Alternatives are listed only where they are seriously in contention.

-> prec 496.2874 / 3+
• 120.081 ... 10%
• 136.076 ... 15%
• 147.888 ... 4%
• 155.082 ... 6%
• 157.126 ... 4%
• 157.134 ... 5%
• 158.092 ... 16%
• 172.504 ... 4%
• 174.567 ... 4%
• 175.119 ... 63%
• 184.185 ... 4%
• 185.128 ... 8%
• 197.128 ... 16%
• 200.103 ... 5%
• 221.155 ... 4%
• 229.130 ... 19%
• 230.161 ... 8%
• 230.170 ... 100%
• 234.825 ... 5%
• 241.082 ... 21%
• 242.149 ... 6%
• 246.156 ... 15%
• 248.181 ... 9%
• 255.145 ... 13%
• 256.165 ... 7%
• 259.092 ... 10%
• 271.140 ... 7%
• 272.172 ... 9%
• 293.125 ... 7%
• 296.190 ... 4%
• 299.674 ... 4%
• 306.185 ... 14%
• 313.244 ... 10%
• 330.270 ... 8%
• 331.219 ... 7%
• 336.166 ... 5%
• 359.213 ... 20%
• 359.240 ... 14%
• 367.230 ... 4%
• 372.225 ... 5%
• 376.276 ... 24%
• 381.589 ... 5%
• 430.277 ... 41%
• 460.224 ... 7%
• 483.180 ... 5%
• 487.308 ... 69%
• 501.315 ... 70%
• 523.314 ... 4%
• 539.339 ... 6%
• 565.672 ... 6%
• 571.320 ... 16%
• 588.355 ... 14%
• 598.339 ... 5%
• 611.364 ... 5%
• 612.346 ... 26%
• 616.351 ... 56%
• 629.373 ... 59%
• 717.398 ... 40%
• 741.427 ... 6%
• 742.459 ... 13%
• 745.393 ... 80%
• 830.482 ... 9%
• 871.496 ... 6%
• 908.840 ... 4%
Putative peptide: K[TMT6plex]EEELQAALAR
How sure: 0.98
Mods: a TMT 6/10/11-plex tag on K1
Chemical formula: C61[13C]4H112N17[15N]O21
Order taken from the database: K1-E2
Matched peaks:
175.119 → y(1)
246.156 → y(2)
359.240 → y(3)
430.277 → y(4)
501.315 → y(5)
629.373 → y(6)
742.459 → y(7)
871.496 → y(8)
487.308 → b(2)
616.351 → b(3)
745.393 → b(4)
158.092 → y(1)-NH3
229.130 → y(2)-NH3
612.346 → y(6)-NH3
598.339 → b(3)-H2O
299.674 → b(3)-H2O++
330.270 → a(1)
588.355 → a(3)
717.398 → a(4)
157.134 → int. AL-CO
185.128 → int. AL
200.103 → int. QA
241.082 → int. EE-H2O
242.149 → int. LQ
256.165 → int. AAL
259.092 → int. EE
271.140 → int. QAA
230.170 → whole tag

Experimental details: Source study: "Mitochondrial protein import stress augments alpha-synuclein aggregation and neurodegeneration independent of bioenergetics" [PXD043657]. The sample originates from Mus musculus. Peptides were generated by digestion with trypsin. Instrument used: Orbitrap Fusion Lumos.